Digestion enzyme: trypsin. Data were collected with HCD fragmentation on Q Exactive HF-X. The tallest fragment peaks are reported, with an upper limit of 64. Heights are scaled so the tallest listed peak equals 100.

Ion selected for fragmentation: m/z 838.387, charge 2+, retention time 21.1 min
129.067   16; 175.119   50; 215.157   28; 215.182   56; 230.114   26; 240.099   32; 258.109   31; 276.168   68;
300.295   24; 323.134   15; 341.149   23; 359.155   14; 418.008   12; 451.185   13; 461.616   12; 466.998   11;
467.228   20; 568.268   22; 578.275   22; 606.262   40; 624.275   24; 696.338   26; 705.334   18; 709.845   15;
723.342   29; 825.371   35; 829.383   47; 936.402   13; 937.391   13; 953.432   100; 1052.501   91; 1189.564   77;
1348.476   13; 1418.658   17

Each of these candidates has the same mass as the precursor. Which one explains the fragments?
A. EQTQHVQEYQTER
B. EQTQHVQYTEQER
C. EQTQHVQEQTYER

C, EQTQHVQEQTYER. Totals of matched b and y ions: 12 for A, 11 for B and 14 for C.

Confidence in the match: very high, 99%
Ion assignments: [(175.12, "y1"), (230.11, "a2"), (240.10, "b2-H2O"), (258.11, "b2"), (341.15, "b3-H2O"), (359.16, "b3"), (467.23, "y3"), (568.27, "y4"), (606.26, "b5-H2O"), (624.28, "b5"), (696.34, "y5"), (705.33, "b6-H2O"), (709.85, "y11++"), (723.34, "b6"), (825.37, "y6"), (829.38, "precursor-H2O++"), (936.40, "y7-NH3"), (953.43, "y7"), (1052.50, "y8"), (1189.56, "y9"), (1418.66, "y11")]